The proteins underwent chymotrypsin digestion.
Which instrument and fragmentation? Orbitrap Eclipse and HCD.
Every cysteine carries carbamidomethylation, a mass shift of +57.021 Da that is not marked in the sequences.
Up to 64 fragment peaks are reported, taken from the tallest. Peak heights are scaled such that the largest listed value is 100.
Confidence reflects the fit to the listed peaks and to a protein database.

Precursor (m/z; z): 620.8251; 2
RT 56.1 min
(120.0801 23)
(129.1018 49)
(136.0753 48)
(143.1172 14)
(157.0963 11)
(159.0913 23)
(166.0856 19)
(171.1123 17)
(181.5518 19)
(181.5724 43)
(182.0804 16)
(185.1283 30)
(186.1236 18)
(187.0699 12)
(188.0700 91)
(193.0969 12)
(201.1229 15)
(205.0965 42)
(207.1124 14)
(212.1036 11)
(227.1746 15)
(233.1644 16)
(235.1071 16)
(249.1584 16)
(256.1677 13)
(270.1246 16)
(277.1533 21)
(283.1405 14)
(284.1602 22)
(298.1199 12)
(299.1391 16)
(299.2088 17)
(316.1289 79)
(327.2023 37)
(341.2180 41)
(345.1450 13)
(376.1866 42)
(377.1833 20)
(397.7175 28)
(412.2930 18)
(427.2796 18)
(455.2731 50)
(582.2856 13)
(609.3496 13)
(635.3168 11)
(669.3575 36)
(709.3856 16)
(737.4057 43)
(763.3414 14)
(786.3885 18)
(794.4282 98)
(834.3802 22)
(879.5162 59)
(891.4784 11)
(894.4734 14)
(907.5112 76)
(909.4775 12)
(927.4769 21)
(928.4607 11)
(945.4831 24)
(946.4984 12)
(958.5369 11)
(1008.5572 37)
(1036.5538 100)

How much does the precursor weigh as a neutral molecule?
In daltons, 1239.636, from (m/z − 1.00728) × 2.

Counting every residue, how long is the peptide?
The peptide has 11 residues.

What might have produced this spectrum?
1. VRQAPGQGLEW	almost certain

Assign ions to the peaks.
159.0913 [imm W] | 205.0965 [y1] | 283.1405 [internal-PGQ] | 316.1289 [y2-H2O] | 397.7175 [b8^2] | 427.2796 [a4] | 455.2731 [b4] | 582.2856 [internal-PGQGLE] | 609.3496 [b6] | 737.4057 [b7] | 794.4282 [b8] | 879.5162 [a9] | 907.5112 [b9] | 1008.5572 [a10] | 1036.5538 [b10]